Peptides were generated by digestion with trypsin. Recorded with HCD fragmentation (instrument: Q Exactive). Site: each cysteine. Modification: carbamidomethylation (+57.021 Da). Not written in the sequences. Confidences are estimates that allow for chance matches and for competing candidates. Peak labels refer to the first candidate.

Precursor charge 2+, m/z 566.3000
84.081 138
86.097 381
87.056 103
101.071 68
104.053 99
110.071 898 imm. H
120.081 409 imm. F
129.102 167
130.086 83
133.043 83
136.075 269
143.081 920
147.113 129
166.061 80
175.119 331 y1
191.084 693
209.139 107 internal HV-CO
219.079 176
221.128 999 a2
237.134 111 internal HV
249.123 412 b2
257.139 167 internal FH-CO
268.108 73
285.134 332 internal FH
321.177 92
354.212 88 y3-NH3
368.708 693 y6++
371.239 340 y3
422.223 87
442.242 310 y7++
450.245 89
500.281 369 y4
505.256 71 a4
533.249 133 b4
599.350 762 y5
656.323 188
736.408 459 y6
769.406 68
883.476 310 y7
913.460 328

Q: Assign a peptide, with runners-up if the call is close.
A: {"TFFHVEPVR": "99%"}

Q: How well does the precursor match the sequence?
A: The m/z calculates to 566.3009, so the error is -1.6 ppm.